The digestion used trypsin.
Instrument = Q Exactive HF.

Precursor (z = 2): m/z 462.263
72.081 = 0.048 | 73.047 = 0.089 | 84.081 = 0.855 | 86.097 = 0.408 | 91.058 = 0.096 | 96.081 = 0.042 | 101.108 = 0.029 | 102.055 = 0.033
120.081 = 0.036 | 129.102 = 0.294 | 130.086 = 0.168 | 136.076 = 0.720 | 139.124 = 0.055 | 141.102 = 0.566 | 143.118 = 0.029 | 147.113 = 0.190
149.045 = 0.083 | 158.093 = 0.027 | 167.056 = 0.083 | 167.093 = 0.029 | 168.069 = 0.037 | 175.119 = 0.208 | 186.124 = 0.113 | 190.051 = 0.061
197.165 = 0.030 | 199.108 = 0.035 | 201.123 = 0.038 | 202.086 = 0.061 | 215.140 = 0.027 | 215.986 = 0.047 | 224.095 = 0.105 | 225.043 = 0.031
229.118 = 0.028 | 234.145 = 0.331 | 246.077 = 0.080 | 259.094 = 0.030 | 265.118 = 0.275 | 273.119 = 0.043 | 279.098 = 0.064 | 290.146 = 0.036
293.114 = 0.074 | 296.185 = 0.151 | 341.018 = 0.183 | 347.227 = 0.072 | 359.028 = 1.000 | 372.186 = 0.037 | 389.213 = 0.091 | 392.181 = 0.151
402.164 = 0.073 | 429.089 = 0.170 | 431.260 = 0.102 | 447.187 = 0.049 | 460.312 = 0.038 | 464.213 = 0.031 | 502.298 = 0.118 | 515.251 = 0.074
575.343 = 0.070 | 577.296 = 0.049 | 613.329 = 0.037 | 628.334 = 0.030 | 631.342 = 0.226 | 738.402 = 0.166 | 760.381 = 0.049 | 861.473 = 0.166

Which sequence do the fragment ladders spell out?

The precursor appears at m/z 462.263 with charge 2+; its neutral mass is 922.511 Da.

From the C-terminus, the y series, with water plus one proton (19.018) as its origin:
y1 147.113: +128.095 = K
y2 234.145: +87.032 = S
y3 347.227: +113.082 = L/I
y4 460.312: +113.085 = L/I
y5 575.343: +115.031 = D
y6 738.402: +163.059 = Y
Whole peptide (MH+) minus the last y ion: 185.12 = K with the terminal +57.02

b series, N-terminal end first, starting from the mass of a proton (1.007):
b1 186.124: +185.117 = K with the terminal +57.02
b3 464.213: +278.089 = a gap (could be D + Y, or F + M, or M + M(+15.99), in either order)
b4 577.296: +113.083 = L/I
Delta mass, final b ion to full peptide (MH+ minus water): 328.21 = residues left unassigned

Peptide: [Carbamidomethyl]-KYDIISK | calculated mass: 922.512 Da. Telling L from I takes more than these masses.

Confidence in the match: probable
Annotated peaks:
imm K-NH3: 84.081
imm L/I: 86.097
imm K: 101.108
y1-H2O: 129.102
y1-NH3: 130.086
imm Y: 136.076
y1: 147.113
b1: 186.124
y2: 234.145
y3: 347.227
b6^2: 389.213
int YDI: 392.181
b3-NH3: 447.187
y4: 460.312
b3: 464.213
y5: 575.343
b4: 577.296
y6: 738.402
b6-NH3: 760.381